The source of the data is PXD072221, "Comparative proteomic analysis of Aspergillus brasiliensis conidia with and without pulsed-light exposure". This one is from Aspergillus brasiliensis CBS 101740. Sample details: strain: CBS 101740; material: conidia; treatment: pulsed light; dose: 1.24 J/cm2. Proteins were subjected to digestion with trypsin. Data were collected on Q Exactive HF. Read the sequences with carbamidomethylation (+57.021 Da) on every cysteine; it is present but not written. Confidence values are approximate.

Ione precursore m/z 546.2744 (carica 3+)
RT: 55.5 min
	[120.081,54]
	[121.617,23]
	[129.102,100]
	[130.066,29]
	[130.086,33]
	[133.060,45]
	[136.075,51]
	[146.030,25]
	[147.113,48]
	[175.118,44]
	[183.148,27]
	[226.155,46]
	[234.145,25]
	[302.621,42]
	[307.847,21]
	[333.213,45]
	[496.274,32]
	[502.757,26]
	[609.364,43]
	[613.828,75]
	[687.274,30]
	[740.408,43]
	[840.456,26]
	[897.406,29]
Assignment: DCDPKAPLMLYVSK (prob. 99%)
Mods: only the fixed ones
Mass error: +0.8 ppm
Matched intensity: 50%
Cleavages seen: 7 of 13
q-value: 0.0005
Organism: Aspergillus brasiliensis
Measured neutral mass: 1635.801 Da
Order not fixed by the main ion series: D1-A6, P7-L8
Identified fragments:
	[120.081,54] = ?
	[121.617,23] = ?
	[129.102,100] = y_1-H2O
	[130.066,29] = ?
	[130.086,33] = y_1-NH3
	[133.060,45] = ?
	[136.075,51] = immonium Y
	[146.030,25] = ?
	[147.113,48] = y_1
	[175.118,44] = ?
	[183.148,27] = ?
	[226.155,46] = ?
	[234.145,25] = y_2
	[302.621,42] = ?
	[307.847,21] = ?
	[333.213,45] = y_3
	[496.274,32] = y_4
	[502.757,26] = ?
	[609.364,43] = y_5
	[613.828,75] = ?
	[687.274,30] = b_6
	[740.408,43] = y_6
	[840.456,26] = ?
	[897.406,29] = b_8